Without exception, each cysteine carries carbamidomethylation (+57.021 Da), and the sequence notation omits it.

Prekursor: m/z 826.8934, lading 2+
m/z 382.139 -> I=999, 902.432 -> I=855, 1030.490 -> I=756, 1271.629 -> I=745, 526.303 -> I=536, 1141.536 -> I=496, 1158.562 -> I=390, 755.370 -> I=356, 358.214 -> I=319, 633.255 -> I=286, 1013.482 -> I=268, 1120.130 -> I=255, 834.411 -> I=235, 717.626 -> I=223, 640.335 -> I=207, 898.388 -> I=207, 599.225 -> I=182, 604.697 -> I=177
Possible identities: {"SYMLQQFDNPANPK": "99%"}
PTMs: none
Elemental formula: C73H109N19O23S
Mass error: +3.5 ppm
Backbone bonds with an ion: 8 of 13
Cleavage: one end was not made by the enzyme
Residues the ladder does not order: S1-M3, P10-A11, N12-K14
Marked peaks: y3 at 358.214; y5 at 526.303; y6 at 640.335; y7 at 755.370; y8 at 902.432; y9 at 1030.490; y10 at 1158.562; y11 at 1271.629; b3 at 382.139; y9-NH3 at 1013.482; y10-NH3 at 1141.536

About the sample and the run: The origin of the sample is Arabidopsis thaliana. The protein sample was treated with trypsin for digestion. The instrument was Q Exactive.